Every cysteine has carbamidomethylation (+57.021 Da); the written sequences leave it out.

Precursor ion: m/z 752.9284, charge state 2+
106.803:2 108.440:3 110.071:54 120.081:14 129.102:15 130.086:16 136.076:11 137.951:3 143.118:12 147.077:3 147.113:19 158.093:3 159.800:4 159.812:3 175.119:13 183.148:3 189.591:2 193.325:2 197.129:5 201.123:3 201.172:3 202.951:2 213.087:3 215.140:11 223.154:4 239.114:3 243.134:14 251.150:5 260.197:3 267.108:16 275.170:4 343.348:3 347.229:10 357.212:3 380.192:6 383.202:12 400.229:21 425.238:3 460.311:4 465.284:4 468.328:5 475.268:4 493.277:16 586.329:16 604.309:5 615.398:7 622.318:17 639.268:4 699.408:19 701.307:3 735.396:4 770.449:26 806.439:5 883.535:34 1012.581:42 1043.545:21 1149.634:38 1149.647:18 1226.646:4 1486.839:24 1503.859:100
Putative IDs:
* ELLHELALSVPGAR (99%)
Modified residues: none | Elemental formula: C67H113N19O20 | Error: +0.9 ppm | Intensity explained: 54% | Bonds covered: 9 of 13 | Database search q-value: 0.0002 | From protein: V-set and transmembrane domain-containing protein 2B (VSTM2B, A6NLU5) | Taxon: Homo sapiens
Ions assigned: 110.071 = Imm-H, 158.093 = y1-NH3, 175.119 = y1, 197.129 = int(VP), 201.123 = int(LS), 215.140 = a2, 223.154 = int(LH-CO), 239.114 = int(HE-CO), 243.134 = b2, 251.150 = int(LH), 267.108 = int(HE), 380.192 = int(LHE), 383.202 = y4-NH3, 400.229 = y4, 465.284 = a4, 475.268 = b4-H2O, 493.277 = b4, 586.329 = y6, 604.309 = b5-H2O, 622.318 = b5, 699.408 = y7, 735.396 = b6, 770.449 = y8, 806.439 = b7, 883.535 = y9, 1012.581 = y10, 1149.634 = y11

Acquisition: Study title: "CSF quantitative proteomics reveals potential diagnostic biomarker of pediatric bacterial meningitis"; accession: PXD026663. The sample was obtained from Homo sapiens. Recorded for this sample: material: cerebrospinal fluid. Proteolysis was carried out with trypsin. Instrument: Q Exactive. These are deconvoluted peaks, so an ion of higher charge, the precursor included, can appear at its 1+ m/z.